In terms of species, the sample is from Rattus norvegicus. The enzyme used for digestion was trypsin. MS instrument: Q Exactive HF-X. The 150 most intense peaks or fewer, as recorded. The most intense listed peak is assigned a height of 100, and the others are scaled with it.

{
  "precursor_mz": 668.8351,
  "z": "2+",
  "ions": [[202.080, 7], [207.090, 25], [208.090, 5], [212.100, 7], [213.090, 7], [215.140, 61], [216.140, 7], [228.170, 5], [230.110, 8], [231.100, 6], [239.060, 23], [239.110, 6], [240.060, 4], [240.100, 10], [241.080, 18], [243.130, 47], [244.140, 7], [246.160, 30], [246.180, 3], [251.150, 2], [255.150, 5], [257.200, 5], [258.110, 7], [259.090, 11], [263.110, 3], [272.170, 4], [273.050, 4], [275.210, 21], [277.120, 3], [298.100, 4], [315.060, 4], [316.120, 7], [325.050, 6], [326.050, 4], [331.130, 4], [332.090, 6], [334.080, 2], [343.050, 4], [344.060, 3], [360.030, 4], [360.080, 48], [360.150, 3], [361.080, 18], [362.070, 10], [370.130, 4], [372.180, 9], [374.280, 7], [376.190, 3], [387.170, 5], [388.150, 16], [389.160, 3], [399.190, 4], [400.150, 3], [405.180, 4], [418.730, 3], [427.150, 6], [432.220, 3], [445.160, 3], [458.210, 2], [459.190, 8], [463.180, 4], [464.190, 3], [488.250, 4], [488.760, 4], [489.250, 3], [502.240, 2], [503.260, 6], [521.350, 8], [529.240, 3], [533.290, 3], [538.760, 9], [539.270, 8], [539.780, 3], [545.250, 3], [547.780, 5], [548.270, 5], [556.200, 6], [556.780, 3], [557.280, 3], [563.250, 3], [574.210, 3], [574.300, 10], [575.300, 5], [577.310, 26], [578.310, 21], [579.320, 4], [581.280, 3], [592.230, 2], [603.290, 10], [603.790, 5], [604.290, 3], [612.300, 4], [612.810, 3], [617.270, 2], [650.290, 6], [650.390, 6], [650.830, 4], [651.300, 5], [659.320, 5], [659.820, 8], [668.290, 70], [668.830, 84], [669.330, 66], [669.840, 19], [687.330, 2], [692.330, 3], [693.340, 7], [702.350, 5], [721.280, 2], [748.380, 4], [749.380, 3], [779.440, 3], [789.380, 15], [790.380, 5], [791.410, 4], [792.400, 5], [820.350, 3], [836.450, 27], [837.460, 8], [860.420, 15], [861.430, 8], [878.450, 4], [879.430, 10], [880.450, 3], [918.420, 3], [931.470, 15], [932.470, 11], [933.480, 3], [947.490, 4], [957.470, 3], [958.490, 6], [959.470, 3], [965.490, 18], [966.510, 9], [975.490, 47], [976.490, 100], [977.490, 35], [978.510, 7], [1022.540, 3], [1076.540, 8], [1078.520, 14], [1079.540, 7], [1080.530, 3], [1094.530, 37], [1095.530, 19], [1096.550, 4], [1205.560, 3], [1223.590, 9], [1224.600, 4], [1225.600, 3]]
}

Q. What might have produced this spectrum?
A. LEEEGEEFVKK
Reliability: confident, 99%

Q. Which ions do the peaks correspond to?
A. 275.210 = y2 +KK; 374.280 = y3 +V; 521.350 = y4 +F; 650.390 = y5 +E; 779.440 = y6 +E; 836.450 = y7 +G; 418.730 = y7^2; 965.490 = y8 +E; 1094.530 = y9 +E; 547.780 = y9^2; 1223.590 = y10 +E; 612.300 = y10^2; 243.130 = b2 +LE; 372.180 = b3 +E; 257.200 = y2-H2O; 947.490 = y8-H2O; 1076.540 = y9-H2O; 538.760 = y9-H2O^2; 539.270 = y9-NH3^2; 1205.560 = y10-H2O; 603.290 = y10-H2O^2; 215.140 = a2; 659.820 = precursor-H2O^2; 376.190 = int(EFV); 445.160 = int(EEEG); 603.790 = y10-H2O^2 M+1; 604.290 = y10-H2O^2 M+2; 837.460 = y7 M+1; 1095.530 = y9 M+1; 1224.600 = y10 M+1; 1225.600 = y10 M+2

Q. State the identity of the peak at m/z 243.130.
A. The signal at m/z 243.130 is annotated b2: the first 2 residues (LE), charge 1+.

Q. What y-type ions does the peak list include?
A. y2, y3, y4, y5, y6, y7, y8, y9 and y10.

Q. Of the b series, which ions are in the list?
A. b2 and b3.